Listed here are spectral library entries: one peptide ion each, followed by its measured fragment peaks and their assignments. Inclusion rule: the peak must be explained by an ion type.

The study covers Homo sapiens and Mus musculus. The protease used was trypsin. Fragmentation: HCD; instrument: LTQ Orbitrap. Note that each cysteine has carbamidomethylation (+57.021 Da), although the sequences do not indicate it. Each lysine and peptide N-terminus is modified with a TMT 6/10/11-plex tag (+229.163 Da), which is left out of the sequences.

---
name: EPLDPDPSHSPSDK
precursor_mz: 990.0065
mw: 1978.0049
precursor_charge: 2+
mz_array: [110.0709, 183.1485, 185.0913, 211.1431, 213.0860, 225.0974, 230.1694, 322.1501, 326.1702, 331.2171, 359.2120, 376.2751, 409.1819, 456.2647, 491.3019, 506.2350, 534.2289, 538.2497, 541.3533, 542.2837, 569.3483, 578.3340, 621.2604, 648.3219, 657.3760, 666.3625, 675.3857, 684.3749, 744.4061, 762.4175, 881.4641, 896.4542, 899.4761, 986.5082, 1065.5499, 1083.5596, 1277.6263, 1295.6400]
intensity_array: [12, 8, 4, 3, 7, 10, 98, 5, 16, 44, 74, 60, 10, 15, 8, 5, 5, 10, 10, 6, 9, 6, 5, 3, 4, 5, 90, 100, 4, 46, 5, 24, 13, 4, 11, 48, 3, 10]
annotation: ["Imm-H", "int PL-28", "int PS", "int PL", "int DP", "int SH", "cleaved tag", "int PSH", "int PLD", "a1", "b1", "y1", "int PSHS", "b2", "y2", "int PSHSP", "int PDPSH", "int PLDPD", "a3", "y8^2", "b3", "y3", "int PDPSHS", "y10^2", "y4-18", "b4-18", "y4", "b4", "y5-18", "y5", "y6-18", "b6", "y6", "y7", "y8-18", "y8", "y10-18", "y10"]
Conf.: 0.99

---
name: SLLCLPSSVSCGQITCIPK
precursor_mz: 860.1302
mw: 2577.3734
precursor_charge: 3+
mz_array: [133.0427, 167.0810, 185.0916, 186.0868, 197.1279, 215.1385, 218.0587, 230.1696, 248.0693, 262.0851, 317.2018, 325.1863, 343.1968, 346.1172, 376.2756, 402.2913, 430.2863, 433.1495, 473.3284, 515.3747, 543.3700, 586.4125, 675.4053, 703.4001, 746.4425, 788.4893, 816.4840, 847.4899, 960.5726, 1000.5673, 1059.6053, 1069.5890, 1087.6005, 1168.6593, 1186.6686, 1255.6897, 1273.6987]
intensity_array: [6, 3, 3, 3, 3, 2, 3, 32, 10, 6, 6, 2, 2, 7, 22, 3, 13, 4, 100, 2, 21, 7, 11, 54, 6, 11, 59, 15, 4, 7, 3, 10, 9, 4, 5, 2, 4]
annotation: ["Imm-C(cam)", "int PS-18", "int PS", "int GQ", "int IT-18", "int IT", "int CG", "cleaved tag", "int SC", "int TC", "b1", "int QIT-18", "int QIT", "int CGQ", "y1", "a2", "b2", "int SCGQ", "y2", "a3", "b3", "y3", "a4", "b4", "y4", "a5", "b5", "y5", "y6", "b7", "a8", "b8-18", "b8", "b9-18", "b9", "b10-18", "b10"]
Conf.: 0.99

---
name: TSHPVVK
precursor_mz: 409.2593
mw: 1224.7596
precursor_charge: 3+
mz_array: [110.0713, 169.1335, 197.1031, 197.1283, 225.0981, 230.1702, 278.1581, 303.2230, 331.2180, 376.2760, 390.2552, 400.2395, 418.2503, 475.3444, 527.3142, 537.2984, 555.3088, 574.4125, 671.4653]
intensity_array: [53, 62, 4, 17, 2, 64, 7, 9, 33, 56, 23, 18, 66, 100, 49, 9, 44, 37, 12]
annotation: ["Imm-H", "int PV-28", "int SH-28", "int PV", "int SH", "cleaved tag", "b3^2", "a1", "b1", "y1", "a2", "b2-18", "b2", "y2", "a3", "b3-18", "b3", "y3", "y4"]
Conf.: 0.99